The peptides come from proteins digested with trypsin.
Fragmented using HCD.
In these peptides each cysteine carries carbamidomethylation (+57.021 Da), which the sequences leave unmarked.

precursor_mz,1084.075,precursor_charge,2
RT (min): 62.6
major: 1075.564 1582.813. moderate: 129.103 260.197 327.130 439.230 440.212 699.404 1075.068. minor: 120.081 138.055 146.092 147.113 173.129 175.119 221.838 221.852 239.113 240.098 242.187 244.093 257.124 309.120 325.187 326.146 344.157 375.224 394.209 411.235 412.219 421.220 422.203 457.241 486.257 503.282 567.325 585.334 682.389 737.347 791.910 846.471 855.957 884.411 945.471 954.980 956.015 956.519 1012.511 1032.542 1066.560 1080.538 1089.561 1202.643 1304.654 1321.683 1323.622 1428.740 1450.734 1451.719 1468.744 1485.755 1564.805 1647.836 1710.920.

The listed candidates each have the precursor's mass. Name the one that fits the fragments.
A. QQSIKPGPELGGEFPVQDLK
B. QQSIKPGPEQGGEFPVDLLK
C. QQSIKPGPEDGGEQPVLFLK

The peptide is QQSIKPGPELGGEFPVQDLK (A). Totals of matched b and y ions: 23 for A, 15 for B and 17 for C.

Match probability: 99%
Assigned peaks: 120.08 F immonium; 129.10 y1-H2O; 147.11 y1; 239.11 b2-H2O; 240.10 b2-NH3; 242.19 y2-H2O; 244.09 int(QD); 257.12 b2; 260.20 y2; 325.19 int(PVQ); 326.15 b3-H2O; 327.13 b3-NH3; 344.16 b3; 375.22 y3; 439.23 b4-H2O; 440.21 b4-NH3; 457.24 b4; 486.26 y4-NH3; 503.28 y4; 567.33 b5-H2O; 585.33 b5; 682.39 b6; 699.40 y6; 791.91 y15²⁺; 846.47 y7; 855.96 y16²⁺; 945.47 b18-H2O²⁺; 956.02 y18²⁺; 956.52 y18²⁺ isotope; 1032.54 y9; 1075.07 precursor-H2O²⁺; 1075.56 precursor-NH3²⁺; 1089.56 y10; 1202.64 y11; 1304.65 b13-NH3; 1321.68 b13; 1428.74 y13; 1450.73 b14-H2O; 1451.72 b14-NH3; 1468.74 b14; 1485.76 y14; 1564.81 y15-H2O; 1582.81 y15; 1647.84 b16-NH3; 1710.92 y16